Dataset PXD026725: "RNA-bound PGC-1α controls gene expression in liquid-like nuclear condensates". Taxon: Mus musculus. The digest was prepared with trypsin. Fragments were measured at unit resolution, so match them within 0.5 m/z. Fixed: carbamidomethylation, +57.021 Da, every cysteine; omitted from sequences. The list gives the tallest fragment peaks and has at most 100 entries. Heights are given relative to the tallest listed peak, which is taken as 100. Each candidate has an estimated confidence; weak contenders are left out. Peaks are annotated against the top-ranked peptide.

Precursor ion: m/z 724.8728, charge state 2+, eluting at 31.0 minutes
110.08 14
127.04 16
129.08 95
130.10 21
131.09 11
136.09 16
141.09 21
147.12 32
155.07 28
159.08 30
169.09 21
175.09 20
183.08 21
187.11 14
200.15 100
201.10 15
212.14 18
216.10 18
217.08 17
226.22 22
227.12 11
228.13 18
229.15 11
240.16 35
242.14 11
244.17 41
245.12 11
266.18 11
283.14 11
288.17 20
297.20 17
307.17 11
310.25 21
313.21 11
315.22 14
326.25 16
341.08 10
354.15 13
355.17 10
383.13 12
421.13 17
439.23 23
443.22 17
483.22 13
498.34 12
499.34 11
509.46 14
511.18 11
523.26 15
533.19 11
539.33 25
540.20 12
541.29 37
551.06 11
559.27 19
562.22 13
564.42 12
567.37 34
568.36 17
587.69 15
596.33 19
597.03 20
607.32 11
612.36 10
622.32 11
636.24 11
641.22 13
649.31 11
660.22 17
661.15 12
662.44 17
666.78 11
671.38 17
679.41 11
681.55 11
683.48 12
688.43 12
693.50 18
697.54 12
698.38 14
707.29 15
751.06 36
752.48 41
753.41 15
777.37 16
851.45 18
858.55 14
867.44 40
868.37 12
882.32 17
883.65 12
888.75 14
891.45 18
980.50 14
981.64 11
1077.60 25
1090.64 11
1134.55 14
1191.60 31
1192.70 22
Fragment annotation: {"147.12": "y1 +K", "310.25": "y2 +Y", "439.23": "y3 +E", "567.37": "y4 +K", "752.48": "y6 +GQ", "867.44": "y7 +D", "980.50": "y8 +L", "1077.60": "y9 +P", "539.33": "y9++", "1134.55": "y10 +G", "1191.60": "y11 +G", "596.33": "y11++", "159.08": "b2 +AS", "315.22": "b4 +VG", "129.08": "y1-H2O", "141.09": "b2-H2O", "240.16": "b3-H2O", "297.20": "b4-H2O", "354.15": "b5-H2O", "679.41": "b8-H2O", "136.09": "Imm-Y", "568.36": "y4 isotope", "753.41": "y6 isotope", "868.37": "y7 isotope", "981.64": "y8 isotope", "1192.70": "y11 isotope"}
Match: ASVGGPLDGQKEYK
Estimated confidence: very strong
Mods: none; Monoisotopic mass: 1447.7307 Da; Error: +0.2 ppm; Intensity explained: 35%; Cleavages seen: 11 of 13; Protein: Palladin (Palld, Q9ET54); Protein positions: 972-985; Organism: Mus musculus; Residues whose order the peaks leave open: A1-S2, G9-Q10